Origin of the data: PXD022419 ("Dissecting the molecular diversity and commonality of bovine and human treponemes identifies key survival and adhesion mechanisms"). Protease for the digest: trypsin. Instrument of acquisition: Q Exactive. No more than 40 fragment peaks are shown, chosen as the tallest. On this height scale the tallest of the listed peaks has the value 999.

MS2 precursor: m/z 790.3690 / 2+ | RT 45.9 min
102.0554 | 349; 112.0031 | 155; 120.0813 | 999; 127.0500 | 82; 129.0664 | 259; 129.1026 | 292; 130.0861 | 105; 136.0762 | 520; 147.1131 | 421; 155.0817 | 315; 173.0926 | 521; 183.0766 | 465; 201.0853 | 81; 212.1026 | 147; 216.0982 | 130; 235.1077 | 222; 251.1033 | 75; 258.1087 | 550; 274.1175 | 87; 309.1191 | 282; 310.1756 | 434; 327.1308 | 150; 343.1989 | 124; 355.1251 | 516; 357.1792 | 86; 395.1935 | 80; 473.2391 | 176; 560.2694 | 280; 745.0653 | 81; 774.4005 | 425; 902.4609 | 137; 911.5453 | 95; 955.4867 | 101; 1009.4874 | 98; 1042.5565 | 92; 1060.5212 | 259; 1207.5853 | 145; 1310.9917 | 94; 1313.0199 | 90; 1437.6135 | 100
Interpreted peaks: {"147.1131": "y1 +K", "310.1756": "y2 +Y", "473.2391": "y3 +Y", "560.2694": "y4 +S", "774.4005": "y6 +TL", "902.4609": "y7 +Q", "1060.5212": "y9 +SA", "1207.5853": "y10 +F", "201.0853": "b2 +EA", "258.1087": "b3 +G", "129.1026": "y1-H2O", "130.0861": "y1-NH3", "955.4867": "y8-H2O", "183.0766": "b2-H2O", "355.1251": "b4-H2O", "102.0554": "a1", "173.0926": "a2", "129.0664": "internal AG", "235.1077": "internal FS", "251.1033": "internal SY", "327.1308": "internal YY", "343.1989": "internal QTL", "120.0813": "imm. F", "136.0762": "imm. Y"}
Leading candidate: EAGDFSAQTLSYYK
Chance of being right: 0.99
Other contenders: none
PTMs: none
Precursor mass error: +2.1 ppm
Bond coverage: 10 of 13
Observed mass: 1578.723 Da
Residues the ladder does not order: E1-A2, S6-A7, T9-L10